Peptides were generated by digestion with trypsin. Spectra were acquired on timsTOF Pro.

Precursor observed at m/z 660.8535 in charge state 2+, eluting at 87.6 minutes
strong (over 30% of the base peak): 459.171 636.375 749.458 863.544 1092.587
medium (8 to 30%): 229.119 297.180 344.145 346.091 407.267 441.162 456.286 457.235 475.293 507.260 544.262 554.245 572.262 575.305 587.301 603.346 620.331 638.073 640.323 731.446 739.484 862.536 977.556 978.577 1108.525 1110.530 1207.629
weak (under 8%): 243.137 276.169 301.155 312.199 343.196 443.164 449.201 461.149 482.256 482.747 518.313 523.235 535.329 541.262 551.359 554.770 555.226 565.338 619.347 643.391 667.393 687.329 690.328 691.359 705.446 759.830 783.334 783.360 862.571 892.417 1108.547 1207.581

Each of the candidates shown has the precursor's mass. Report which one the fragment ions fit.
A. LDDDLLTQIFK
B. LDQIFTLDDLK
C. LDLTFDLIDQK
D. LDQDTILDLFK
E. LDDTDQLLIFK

Answer: A (LDDDLLTQIFK). Per candidate, the matched b and y ions number 12 for A, 4 for B, 3 for C, 4 for D and 6 for E.

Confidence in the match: very strong
Peak assignments:
y3 +IFK	407.267
y4 +Q	535.329
y5 +T	636.375
y6 +L	749.458
y7 +L	862.536
y8 +D	977.556
y9 +D	1092.587
y10 +D	1207.629
b2 +LD	229.119
b3 +D	344.145
b4 +D	459.171
b5 +L	572.262
y2-H2O	276.169
y5-NH3	619.347
y6-H2O	731.446
b4-H2O	441.162
b5-H2O	554.245
a5	544.262
int. LTQ	343.196
int. DDD	346.091
int. LLTQ	456.286